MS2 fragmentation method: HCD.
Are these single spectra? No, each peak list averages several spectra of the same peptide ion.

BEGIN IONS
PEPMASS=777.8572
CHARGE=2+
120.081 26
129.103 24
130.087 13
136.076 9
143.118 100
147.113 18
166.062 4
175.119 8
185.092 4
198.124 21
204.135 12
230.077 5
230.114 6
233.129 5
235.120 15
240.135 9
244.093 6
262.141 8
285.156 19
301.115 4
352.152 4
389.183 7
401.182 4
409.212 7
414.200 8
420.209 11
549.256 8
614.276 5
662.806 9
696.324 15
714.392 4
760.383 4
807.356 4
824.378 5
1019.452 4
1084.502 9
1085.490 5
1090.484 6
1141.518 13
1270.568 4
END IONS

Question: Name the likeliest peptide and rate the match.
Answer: (+57.02)-INEGPYQFESEGK (99%)

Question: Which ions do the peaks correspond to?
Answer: 143.118 (a1), 120.081 (F immonium), 129.103 (y1-18), 285.156 (b2), 147.113 (y1), 696.324 (y6), 1141.518 (y10), 130.087 (y1-17), 204.135 (y2), 420.209 (y4), 1084.502 (y9), 136.076 (Y immonium), 549.256 (y5), 414.200 (b3), 389.183 (internal PYQ), 244.093 (internal NE), 824.378 (y7), 1085.490 (y9 M+1), 1270.568 (y11), 301.115 (internal NEG), 807.356 (y7-17)

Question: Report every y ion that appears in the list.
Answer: y1, y2, y4, y5, y6, y7, y9, y10 and y11.

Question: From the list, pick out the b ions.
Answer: b2 and b3.

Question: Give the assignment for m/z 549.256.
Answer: The m/z 549.256 peak is y5, meaning the last 5 residues (ESEGK), charge 1+.